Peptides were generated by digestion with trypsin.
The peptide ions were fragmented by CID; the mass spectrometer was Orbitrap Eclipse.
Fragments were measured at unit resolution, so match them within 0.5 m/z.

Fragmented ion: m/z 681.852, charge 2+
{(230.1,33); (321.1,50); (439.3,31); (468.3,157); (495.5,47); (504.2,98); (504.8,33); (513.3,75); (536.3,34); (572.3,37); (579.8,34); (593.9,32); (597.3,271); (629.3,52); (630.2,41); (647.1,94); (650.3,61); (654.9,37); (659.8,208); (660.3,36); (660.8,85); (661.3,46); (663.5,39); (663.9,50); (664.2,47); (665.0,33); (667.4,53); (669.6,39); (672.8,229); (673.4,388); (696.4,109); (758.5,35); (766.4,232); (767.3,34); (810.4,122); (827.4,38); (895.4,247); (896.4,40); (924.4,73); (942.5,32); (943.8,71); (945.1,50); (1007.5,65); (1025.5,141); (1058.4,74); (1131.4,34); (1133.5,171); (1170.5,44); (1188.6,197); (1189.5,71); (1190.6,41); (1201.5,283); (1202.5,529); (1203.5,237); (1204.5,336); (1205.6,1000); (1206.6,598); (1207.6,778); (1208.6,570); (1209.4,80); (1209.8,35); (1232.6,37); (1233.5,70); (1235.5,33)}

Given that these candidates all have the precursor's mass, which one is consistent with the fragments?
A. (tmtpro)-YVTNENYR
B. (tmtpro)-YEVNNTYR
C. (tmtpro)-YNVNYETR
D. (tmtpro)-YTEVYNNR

B, sequence (tmtpro)-YEVNNTYR.

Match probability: 99%
Annotation:
y2-NH3: 321.1
y3: 439.3
b1: 468.3
y4-NH3: 536.3
b2: 597.3
y5-NH3: 650.3
y5: 667.4
p-H2O^2+: 672.8
b3: 696.4
y6: 766.4
y6 iso1: 767.3
b4: 810.4
y7: 895.4
y7 iso1: 896.4
b5: 924.4
b6-H2O: 1007.5
b6: 1025.5
b7-H2O: 1170.5
b7: 1188.6
b7 iso1: 1189.5